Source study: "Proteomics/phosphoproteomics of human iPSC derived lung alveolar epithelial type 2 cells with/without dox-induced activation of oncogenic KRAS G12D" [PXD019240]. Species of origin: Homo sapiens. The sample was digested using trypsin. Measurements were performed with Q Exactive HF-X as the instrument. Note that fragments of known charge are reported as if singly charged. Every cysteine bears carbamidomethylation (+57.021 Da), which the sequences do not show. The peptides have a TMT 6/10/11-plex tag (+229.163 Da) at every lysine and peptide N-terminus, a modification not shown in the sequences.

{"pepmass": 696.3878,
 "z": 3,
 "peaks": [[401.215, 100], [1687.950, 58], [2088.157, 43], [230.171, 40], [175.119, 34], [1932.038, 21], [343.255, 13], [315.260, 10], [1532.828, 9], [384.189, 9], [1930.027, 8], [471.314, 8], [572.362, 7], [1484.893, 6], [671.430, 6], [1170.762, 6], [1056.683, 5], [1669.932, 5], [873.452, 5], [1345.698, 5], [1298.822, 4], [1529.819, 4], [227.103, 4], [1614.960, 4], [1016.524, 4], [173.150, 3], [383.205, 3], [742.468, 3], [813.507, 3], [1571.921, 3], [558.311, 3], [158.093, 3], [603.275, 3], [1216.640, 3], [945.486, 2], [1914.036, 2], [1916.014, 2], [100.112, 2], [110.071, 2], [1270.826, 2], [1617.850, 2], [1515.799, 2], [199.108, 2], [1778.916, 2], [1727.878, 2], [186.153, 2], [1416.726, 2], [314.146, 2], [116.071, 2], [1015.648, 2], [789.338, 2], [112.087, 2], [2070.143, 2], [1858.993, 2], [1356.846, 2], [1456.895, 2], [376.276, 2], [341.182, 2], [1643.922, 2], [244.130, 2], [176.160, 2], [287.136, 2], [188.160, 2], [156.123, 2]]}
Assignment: IQTVAAKQGESDPER (firm, 99%)
Modified residues: only the fixed ones | Formula: C83[13C]8H153N23[15N]2O30 | Matched intensity: 58% | Protein match: Cullin-3 (CUL3, Q13618) | Location: 674-688 | Observed mass: 2086.142 Da | Order taken from the database: G9-E10, P13-E14
Ions assigned:
401.215: y3+
230.171: intact tag
175.119: y1+
343.255: b1+
315.260: a1+
384.189: y3-NH3+
471.314: b2+
572.362: b3+
1484.893: b10+
671.430: b4+
1170.762: b7+
1669.932: b12-NH3+
1345.698: y10+
1298.822: b8+
227.103: internal-PE
383.205: y3-H2O+
742.468: b5+
813.507: b6+
1571.921: b11+
158.093: y1-NH3+
603.275: y5+
1270.826: a8+
1515.799: y12+
199.108: internal-PE-CO
1727.878: y14-NH3+
1416.726: y11+
789.338: y7+
112.087: immonium R-NH3
1456.895: a10+
287.136: y2-NH3+